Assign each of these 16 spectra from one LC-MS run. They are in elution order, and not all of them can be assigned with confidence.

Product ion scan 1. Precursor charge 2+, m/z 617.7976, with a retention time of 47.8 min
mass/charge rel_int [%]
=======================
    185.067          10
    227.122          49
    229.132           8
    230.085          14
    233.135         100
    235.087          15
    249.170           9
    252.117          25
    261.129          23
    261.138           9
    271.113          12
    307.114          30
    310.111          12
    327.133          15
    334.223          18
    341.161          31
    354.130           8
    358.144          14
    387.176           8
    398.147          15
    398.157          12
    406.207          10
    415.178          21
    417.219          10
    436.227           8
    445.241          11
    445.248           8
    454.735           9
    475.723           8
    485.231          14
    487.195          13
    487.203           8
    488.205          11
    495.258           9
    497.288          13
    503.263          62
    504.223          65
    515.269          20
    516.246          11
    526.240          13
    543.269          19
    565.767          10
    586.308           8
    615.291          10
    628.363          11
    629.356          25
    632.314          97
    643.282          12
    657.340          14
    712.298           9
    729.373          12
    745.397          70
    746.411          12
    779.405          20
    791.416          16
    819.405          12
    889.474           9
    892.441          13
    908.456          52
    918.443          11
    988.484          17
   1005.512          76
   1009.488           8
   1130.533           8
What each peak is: y5 632.31, y8 1005.51, y6 745.40, y4 504.22, y8^2+ 503.26, y7 908.46, y3 341.16, internal-PYLKYN 779.41, internal-KYNH 543.27, y8-NH3 988.48, b3 327.13, y4-NH3 487.20, y5-NH3 615.29, internal-KYN 406.21, y7^2+ 454.74
Best candidate: DNPYLKYNHA
Reliability: very high
Precursor error: +2.3 ppm
Explained intensity: 43%
Bond coverage: 6 of 9
Observed mass: 1233.581 Da

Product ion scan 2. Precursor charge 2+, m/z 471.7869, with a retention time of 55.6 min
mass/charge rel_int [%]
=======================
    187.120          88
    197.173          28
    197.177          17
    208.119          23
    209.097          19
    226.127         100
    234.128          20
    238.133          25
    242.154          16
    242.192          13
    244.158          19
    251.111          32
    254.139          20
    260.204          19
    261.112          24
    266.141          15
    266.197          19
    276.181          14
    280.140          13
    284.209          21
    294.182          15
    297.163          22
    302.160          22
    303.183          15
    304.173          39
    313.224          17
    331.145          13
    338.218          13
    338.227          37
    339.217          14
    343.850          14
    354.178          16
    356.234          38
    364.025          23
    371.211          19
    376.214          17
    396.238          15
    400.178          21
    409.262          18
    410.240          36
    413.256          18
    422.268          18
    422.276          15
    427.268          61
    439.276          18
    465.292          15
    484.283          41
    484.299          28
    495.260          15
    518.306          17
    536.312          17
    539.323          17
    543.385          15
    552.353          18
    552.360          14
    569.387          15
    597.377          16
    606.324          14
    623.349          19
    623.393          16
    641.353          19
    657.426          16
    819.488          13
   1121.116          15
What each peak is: b4 400.18, b6 641.35, b6-H2O 623.35, y6 657.43, y5 543.39
Best candidate: DVANKIGII
Reliability: high
Precursor error: +4.9 ppm
Explained intensity: 6%
Bond coverage: 3 of 8
Observed mass: 941.559 Da

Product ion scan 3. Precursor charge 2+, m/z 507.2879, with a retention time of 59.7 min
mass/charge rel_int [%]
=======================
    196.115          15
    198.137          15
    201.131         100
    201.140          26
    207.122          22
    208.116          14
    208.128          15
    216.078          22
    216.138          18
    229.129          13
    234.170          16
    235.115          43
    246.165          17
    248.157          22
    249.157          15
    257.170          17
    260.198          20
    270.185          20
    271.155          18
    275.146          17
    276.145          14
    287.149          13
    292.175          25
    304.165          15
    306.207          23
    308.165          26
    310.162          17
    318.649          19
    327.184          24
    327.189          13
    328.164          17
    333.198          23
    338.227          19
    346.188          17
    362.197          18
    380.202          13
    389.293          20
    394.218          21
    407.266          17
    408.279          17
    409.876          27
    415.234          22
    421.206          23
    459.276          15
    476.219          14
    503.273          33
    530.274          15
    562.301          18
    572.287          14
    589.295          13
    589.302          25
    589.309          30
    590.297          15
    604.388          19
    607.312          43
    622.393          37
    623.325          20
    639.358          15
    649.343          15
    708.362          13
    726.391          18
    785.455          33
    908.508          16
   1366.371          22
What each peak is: b5 607.31, y5 622.39, y6 785.46, y2 260.20, y5-H2O 604.39, y3 407.27, b5-H2O 589.30
Best candidate: DLYKSFIK
Reliability: high
Precursor error: +1.9 ppm
Explained intensity: 14%
Bond coverage: 4 of 7
Observed mass: 1012.561 Da

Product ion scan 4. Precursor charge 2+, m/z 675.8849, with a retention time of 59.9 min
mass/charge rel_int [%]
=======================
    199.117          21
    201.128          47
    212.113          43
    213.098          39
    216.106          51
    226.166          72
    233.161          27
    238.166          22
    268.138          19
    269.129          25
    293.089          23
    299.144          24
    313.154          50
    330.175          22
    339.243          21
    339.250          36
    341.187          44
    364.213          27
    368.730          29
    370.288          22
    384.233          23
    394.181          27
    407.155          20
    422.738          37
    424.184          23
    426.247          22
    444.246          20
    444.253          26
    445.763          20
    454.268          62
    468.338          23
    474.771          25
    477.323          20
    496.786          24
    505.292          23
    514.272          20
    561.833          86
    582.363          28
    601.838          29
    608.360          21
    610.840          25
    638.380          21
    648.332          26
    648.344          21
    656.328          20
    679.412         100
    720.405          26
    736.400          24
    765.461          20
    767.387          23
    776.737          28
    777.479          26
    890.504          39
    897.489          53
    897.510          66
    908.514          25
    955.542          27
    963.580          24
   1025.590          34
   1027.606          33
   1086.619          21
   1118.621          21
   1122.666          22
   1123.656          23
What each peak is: b4 454.27, b8 897.49, y3 341.19, y9 1025.59, b5 582.36, b9-H2O^2+ 496.79
Best candidate: DLPKKM(+15.99)APLQPP
Reliability: high
Precursor error: +13.0 ppm
Explained intensity: 12%
Bond coverage: 5 of 11
Observed mass: 1349.755 Da

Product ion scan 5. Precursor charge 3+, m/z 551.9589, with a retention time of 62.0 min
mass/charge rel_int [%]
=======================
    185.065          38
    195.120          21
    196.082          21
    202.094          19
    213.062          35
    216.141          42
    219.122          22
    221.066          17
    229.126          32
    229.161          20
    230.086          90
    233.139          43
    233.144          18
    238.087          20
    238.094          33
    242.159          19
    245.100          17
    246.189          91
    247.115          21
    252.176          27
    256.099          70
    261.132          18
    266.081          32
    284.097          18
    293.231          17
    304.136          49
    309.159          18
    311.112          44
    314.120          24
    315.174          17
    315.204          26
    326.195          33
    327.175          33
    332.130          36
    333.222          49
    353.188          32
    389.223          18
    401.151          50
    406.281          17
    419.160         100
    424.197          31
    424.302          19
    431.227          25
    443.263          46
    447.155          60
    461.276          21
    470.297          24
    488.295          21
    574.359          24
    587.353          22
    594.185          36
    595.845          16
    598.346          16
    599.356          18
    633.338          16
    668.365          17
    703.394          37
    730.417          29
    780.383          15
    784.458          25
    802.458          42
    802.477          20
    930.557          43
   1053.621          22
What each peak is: b4-NH3 447.16, y4-H2O 443.26, y8 930.56, y7 802.46, y6 703.39, b5-NH3 594.19, y3-H2O 315.20, y7-H2O 784.46, y5 574.36, y4 461.28, y11-H2O^2+ 668.37, y10^2+ 595.85
Best candidate: DNAYM(+15.99)IKVELQSKV
Reliability: high
Precursor error: +6.3 ppm
Explained intensity: 20%
Bond coverage: 6 of 13
Observed mass: 1652.855 Da

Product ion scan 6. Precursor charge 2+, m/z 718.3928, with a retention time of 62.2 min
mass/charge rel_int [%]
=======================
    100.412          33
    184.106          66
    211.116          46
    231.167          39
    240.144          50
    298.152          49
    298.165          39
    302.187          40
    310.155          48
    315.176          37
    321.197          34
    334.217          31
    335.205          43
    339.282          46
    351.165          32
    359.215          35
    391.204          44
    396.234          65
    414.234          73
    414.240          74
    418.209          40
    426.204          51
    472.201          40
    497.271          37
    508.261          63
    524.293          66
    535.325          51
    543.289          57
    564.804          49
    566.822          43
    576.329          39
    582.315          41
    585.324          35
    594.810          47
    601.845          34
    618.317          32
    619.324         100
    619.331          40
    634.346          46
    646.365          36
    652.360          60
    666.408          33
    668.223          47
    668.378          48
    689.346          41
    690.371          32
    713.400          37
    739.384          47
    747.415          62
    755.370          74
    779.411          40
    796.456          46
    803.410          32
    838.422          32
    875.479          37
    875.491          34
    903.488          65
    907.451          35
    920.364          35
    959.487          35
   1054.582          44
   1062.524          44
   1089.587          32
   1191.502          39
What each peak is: b4 414.23, y12-NH3^2+ 652.36, b5-H2O 543.29, y10-H2O^2+ 566.82, b8 875.48, b6 618.32
Best candidate: DLGKFGEKVTQLT
Reliability: low
Also possible: AGPAGAARARPEVGR, very low
Observed mass: 1434.771 Da

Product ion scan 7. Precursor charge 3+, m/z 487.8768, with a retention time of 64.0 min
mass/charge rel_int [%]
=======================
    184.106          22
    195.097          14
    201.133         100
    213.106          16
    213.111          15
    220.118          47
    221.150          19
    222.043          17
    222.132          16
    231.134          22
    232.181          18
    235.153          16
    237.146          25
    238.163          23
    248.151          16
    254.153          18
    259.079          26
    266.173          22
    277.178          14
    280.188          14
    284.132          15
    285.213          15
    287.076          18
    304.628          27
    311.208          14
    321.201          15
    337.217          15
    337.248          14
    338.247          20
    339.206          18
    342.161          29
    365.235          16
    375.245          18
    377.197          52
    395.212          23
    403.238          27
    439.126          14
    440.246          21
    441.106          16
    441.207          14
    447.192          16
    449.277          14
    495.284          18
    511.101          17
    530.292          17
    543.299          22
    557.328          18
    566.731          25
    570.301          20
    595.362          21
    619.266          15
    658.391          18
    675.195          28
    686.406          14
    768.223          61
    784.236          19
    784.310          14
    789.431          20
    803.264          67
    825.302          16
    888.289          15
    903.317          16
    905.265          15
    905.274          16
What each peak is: y6 768.22, b7-NH3^2+ 403.24, y9^2+ 566.73, b4-H2O 440.25, b5 557.33, y4 511.10, y7 905.27
Best candidate: DLTKVHKEC[+45.9877]C[+45.9877]HG
Reliability: high
Observed mass: 1460.609 Da

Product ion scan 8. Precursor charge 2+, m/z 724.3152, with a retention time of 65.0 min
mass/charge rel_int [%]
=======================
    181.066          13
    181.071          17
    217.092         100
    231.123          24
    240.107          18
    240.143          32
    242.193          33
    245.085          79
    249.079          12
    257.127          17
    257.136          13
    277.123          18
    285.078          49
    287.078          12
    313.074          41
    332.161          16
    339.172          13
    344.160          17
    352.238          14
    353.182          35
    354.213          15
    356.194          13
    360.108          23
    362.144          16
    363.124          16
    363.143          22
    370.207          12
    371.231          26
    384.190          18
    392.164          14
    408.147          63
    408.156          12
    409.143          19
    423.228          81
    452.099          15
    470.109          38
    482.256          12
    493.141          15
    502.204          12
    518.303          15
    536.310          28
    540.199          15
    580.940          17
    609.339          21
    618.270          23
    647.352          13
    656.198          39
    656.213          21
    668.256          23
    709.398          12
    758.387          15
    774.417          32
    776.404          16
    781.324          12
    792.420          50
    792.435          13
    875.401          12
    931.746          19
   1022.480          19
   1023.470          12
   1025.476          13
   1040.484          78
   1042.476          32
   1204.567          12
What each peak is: y3 423.23, y8 1040.48, b3 408.15, y6 792.42, y6-H2O 774.42, y4 536.31, internal-LKE 371.23, b5 656.21, y8-H2O 1022.48, y2-H2O 277.12, internal-YC[+45.9877]VQ 540.20, y4-H2O 518.30, y5-NH3 647.35, internal-VQQ 356.19, y8-NH3 1023.47
Best candidate: DEYC[+45.9877]VQQLKEF
Reliability: high
Observed mass: 1446.616 Da

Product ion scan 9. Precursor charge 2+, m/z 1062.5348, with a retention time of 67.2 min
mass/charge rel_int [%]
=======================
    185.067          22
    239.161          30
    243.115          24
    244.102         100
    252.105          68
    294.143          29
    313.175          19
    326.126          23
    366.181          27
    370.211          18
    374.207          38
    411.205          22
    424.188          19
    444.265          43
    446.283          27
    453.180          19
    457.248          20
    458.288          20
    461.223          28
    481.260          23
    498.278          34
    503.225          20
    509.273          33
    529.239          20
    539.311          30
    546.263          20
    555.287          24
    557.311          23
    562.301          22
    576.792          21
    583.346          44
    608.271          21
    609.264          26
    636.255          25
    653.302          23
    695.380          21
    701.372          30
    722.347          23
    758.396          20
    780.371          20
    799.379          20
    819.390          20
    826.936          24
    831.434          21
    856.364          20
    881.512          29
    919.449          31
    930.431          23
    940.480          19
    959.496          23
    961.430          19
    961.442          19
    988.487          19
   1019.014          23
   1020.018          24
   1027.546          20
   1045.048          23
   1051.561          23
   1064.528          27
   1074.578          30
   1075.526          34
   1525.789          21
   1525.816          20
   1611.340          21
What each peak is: y4 509.27, y8-H2O 919.45, b6-NH3 653.30, y6 695.38, y13 1525.79, b7-H2O 780.37, b8 961.44
Best candidate: DQIQNAQYLLQNSVKQYA
Reliability: low
Observed mass: 2123.055 Da

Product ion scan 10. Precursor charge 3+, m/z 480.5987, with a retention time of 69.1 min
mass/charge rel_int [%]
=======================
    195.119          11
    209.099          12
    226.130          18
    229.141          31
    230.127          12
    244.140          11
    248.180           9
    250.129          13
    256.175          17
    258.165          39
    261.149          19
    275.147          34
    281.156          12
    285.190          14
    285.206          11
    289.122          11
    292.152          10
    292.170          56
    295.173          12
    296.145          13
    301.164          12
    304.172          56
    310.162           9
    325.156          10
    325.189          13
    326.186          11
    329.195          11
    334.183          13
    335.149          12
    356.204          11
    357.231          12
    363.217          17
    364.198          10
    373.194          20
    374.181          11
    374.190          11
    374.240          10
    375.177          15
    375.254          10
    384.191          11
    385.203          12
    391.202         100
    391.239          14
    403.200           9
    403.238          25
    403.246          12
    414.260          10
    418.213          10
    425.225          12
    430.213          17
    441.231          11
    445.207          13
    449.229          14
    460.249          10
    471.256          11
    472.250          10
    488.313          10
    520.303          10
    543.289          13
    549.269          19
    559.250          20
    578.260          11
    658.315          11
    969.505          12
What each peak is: b3 391.20, b3-H2O 373.19, y2 261.15, y4 488.31, b5^2+ 310.16
Best candidate: DKFVEGLYKVEL
Reliability: high
Precursor error: +2.4 ppm
Explained intensity: 15%
Bond coverage: 4 of 11
Observed mass: 1438.774 Da

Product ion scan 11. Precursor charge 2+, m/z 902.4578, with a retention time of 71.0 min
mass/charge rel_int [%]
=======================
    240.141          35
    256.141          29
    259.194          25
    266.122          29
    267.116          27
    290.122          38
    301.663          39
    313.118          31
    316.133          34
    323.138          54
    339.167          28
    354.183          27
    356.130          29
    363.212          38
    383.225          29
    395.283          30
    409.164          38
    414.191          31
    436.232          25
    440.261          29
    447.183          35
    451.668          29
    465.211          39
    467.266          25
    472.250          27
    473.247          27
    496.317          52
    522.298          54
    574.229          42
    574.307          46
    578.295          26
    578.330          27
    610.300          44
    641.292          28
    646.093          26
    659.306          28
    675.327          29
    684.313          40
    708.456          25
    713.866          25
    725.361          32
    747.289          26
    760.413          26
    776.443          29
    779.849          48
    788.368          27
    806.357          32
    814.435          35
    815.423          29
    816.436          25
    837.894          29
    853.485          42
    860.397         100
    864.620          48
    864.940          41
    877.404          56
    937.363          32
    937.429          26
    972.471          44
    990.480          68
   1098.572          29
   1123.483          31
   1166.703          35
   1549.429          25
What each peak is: b11 990.48, b10 877.40, b11-H2O 972.47, b7-H2O 574.23, y8 814.44, b3-H2O 316.13, b9 806.36, b9-H2O 788.37
Best candidate: DAFGGGSLTALPVIETQAG
Reliability: low
Observed mass: 1802.901 Da

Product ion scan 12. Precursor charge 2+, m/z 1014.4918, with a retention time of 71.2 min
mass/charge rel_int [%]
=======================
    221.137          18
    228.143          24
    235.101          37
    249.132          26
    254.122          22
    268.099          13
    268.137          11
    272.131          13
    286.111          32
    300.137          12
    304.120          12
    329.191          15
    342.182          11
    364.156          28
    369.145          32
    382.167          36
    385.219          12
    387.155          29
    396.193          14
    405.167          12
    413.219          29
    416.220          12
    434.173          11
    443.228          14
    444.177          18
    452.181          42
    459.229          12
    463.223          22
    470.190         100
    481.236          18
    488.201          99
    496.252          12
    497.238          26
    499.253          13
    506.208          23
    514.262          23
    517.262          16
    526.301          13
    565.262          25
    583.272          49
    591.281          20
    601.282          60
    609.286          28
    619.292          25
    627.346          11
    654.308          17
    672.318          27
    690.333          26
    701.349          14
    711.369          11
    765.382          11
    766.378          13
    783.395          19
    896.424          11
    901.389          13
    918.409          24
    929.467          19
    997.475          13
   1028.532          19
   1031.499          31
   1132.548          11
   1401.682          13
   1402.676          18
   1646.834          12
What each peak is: b5-H2O 488.20, b6-H2O 601.28, y3 382.17, b10 1031.50, b4-H2O 387.16, y3-H2O 364.16, y5 609.29, b7-H2O 672.32, b7 690.33, b6 619.29, b9 918.41, b5 506.21, y4-H2O 463.22, y5-H2O 591.28, y4 481.24, b14-NH3 1402.68, internal-NNLT 443.23, y9 997.48, b14-H2O 1401.68, b9-NH3 901.39, b16 1646.83, b4 405.17, b11 1132.55, y8 896.42
Best candidate: DSTTTIANNLTSTVQVFTD
Reliability: very high
Precursor error: -0.2 ppm
Explained intensity: 42%
Bond coverage: 10 of 18
Observed mass: 2026.969 Da

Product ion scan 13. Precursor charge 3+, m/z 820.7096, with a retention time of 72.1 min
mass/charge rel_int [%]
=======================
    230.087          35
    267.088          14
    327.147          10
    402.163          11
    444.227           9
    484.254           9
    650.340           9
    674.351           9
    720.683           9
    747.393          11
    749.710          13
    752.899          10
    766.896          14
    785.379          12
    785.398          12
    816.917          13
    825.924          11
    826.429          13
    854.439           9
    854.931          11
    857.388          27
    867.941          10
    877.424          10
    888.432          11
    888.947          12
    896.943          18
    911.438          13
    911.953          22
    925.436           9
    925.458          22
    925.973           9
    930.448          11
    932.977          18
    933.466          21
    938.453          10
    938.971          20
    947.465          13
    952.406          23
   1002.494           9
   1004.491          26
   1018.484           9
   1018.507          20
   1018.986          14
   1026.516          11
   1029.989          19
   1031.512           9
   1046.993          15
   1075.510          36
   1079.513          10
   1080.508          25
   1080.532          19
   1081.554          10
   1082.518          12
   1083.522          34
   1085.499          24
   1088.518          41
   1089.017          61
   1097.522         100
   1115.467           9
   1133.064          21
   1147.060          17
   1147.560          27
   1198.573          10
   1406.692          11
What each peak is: b20^2+ 1097.52, b20-NH3^2+ 1089.02, b20-H2O^2+ 1088.52, b21^2+ isotope 1147.56, b9 857.39, y18^2+ 1080.51, b11 1085.50, y8 952.41, b17^2+ 925.46, y17^2+ 1029.99, b21^2+ 1147.06, b19^2+ 1046.99, y2 267.09, b18^2+ isotope 1018.99, b5 402.16, b10-H2O 938.45, b12 1198.57, b18^2+ 1018.48, y9 1115.47, internal-WGTV 444.23
Best candidate: DGGATNQGRVEIFYRGQWGTVC[+45.9877]
Reliability: high
Observed mass: 2459.107 Da

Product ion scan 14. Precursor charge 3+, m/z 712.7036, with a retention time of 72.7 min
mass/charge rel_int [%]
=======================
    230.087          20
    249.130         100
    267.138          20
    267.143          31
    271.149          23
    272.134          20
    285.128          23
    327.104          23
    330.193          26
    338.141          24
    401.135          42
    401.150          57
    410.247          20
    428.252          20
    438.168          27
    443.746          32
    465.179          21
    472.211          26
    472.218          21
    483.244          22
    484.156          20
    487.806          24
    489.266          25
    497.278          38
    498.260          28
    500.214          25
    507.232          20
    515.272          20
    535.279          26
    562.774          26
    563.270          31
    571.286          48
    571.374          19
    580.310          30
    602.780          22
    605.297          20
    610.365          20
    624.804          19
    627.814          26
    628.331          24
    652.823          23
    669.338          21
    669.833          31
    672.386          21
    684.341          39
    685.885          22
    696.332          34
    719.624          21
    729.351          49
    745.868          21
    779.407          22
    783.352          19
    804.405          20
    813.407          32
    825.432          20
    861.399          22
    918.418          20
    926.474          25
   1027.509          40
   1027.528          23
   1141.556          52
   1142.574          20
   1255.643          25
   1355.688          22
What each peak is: b11 1141.56, b7 729.35, b11^2+ 571.29, b4 401.14, b10 1027.51, b16-NH3^2+ 813.41, b11-NH3^2+ isotope 563.27, b13-NH3^2+ 669.83, b12^2+ 627.81, a5 472.21, b11-NH3^2+ 562.77, b18-H2O^2+ 926.47, b5 500.21, b13 1355.69, b13-H2O^2+ 669.34, internal-TVQV 428.25, y2 267.14
Best candidate: DNNGVKTIANNLTSTVQVFT
Reliability: high
Precursor error: +1.5 ppm
Explained intensity: 31%
Bond coverage: 8 of 19
Observed mass: 2135.089 Da

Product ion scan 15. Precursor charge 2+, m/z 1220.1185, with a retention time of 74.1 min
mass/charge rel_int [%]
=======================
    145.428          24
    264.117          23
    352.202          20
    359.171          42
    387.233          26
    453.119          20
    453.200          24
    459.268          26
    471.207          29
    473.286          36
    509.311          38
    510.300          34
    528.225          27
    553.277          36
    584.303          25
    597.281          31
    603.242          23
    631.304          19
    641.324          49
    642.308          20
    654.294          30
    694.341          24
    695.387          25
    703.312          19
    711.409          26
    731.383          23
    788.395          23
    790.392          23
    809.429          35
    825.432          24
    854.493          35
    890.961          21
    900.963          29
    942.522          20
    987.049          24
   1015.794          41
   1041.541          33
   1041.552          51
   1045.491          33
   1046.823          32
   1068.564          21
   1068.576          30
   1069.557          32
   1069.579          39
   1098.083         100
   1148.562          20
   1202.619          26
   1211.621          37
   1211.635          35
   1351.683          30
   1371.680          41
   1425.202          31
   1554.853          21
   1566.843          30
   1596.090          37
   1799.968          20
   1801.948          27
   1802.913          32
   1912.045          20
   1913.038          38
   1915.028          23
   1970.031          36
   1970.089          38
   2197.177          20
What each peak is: b21^2+ 1098.08, y20^2+ 1041.55, y6 641.32, y13 1371.68, b18 isotope 1913.04, prec-NH3^2+ 1211.62, y4 471.21, y17^2+ 900.96, y5 528.23, internal-PQTGLS 584.30, b8 825.43, y4-H2O 453.20, y7 788.40, b17-H2O^2+ 890.96, b10 1068.56, b18 1912.05
Best candidate: DEIPALSVSRPQTGLSFLGPEPE
Reliability: high
Precursor error: -4.3 ppm
Explained intensity: 29%
Bond coverage: 9 of 22
Observed mass: 2438.222 Da

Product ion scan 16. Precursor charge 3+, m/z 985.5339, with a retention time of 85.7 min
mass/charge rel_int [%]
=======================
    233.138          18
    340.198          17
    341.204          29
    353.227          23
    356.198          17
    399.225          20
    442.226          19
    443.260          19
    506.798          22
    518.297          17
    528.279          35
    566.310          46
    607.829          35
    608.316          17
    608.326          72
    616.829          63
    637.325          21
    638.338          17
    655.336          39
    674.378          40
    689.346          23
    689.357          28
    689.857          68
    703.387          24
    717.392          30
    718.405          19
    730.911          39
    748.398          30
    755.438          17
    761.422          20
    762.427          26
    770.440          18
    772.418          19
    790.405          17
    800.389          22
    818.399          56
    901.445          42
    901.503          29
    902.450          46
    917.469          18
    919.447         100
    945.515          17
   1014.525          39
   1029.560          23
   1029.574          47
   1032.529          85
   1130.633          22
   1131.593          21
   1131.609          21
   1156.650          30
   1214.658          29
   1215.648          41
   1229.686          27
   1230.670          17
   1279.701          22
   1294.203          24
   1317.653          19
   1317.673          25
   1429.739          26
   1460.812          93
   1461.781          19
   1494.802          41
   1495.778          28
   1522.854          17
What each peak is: b8 919.45, y13 1460.81, b9 1032.53, b12-NH3^2+ 689.86, b11^2+ 616.83, b7 818.40, b10^2+ 566.31, b8-H2O isotope 902.45, b8-H2O 901.45, b13 1494.80, b11-NH3 1215.65, y13^2+ 730.91, b6 655.34, b9-H2O 1014.53, b11-H2O^2+ 607.83, internal-PNKLYT 717.39, b11-H2O 1214.66, b12-H2O^2+ 689.36, b7-H2O 800.39, b10 1131.61, b6-H2O 637.33, internal-PVTT 399.23, internal-PNK 340.20, a7 790.41, b11-NH3^2+ 608.32
Best candidate: DSPNKLYTLVTYVPVTTFKNLQTVNV
Reliability: high
Precursor error: -0.1 ppm
Explained intensity: 53%
Bond coverage: 7 of 25
Observed mass: 2953.580 Da

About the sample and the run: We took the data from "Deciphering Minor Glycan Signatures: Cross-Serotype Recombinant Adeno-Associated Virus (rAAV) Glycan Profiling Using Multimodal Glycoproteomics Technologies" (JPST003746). The study profiles minor glycan signatures in recombinant adeno-associated virus preparations across serotypes using lectin microarrays and LC-MS/MS glycoproteomics. Runs compare Urtica dioica lectin (UDA) single-step protein-level enrichment with UDA protein/glycopeptide dual enrichment around Asp-N digestion, on vectors of different serotypes including empty capsids. Sample details: organism: adeno-associated virus (recombinant vector); strain: AAV serotype 5; material: purified recombinant AAV vector preparation. For digestion, Asp-N was used. The spectra were recorded on timsTOF fleX MALDI-2.